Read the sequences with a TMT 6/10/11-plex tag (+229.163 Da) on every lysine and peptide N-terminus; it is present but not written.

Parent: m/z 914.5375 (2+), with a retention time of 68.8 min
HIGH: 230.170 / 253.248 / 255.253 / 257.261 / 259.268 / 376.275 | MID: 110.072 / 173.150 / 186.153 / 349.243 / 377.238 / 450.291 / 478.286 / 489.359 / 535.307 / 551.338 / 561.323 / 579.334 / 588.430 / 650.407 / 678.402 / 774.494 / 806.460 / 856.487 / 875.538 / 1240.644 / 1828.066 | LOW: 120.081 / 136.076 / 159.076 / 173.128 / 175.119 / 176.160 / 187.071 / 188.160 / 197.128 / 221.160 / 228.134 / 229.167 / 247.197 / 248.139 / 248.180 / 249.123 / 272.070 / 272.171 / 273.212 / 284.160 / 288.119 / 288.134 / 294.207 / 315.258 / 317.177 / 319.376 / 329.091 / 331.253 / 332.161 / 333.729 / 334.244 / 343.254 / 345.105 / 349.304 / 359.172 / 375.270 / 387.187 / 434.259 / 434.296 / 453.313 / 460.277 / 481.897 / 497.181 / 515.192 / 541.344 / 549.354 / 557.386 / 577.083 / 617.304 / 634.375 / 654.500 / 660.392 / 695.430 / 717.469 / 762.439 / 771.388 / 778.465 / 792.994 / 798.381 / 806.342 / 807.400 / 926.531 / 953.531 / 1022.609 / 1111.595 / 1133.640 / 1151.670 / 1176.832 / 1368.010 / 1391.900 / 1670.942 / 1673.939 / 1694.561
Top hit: FTTVQFTGEVLK, confident
Mods: only the fixed ones
Calculated mass: 1827.0548 Da
Precursor error: +3.1 ppm
Share of listed intensity explained: 43%
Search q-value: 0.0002
Residues whose order the peaks leave open: none
Peak assignments: immonium F 120.081, cleaved tag 230.170, TGE internal 288.119, a1 349.243, y1 376.275, b1 377.238, TGEV internal 387.187, a2 450.291, b2-H2O 460.277, b2 478.286, y2 489.359, a3 551.338, b3-H2O 561.323, b3 579.334, y3 588.430, a4 650.407, b4-H2O 660.392, b4 678.402, y4 717.469, y5 774.494, a5 778.465, b5 806.460, y6 875.538, b6 953.531, y7 1022.609, b8 1111.595, y8-NH3 1133.640, b9 1240.644, precursor 1828.066

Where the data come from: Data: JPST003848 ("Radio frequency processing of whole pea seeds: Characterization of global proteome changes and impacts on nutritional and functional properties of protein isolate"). Taxon: Lathyrus oleraceus subsp. oleraceus. Sample details: material: seed protein isolate. Digestion was done with trypsin. Recorded on Q Exactive.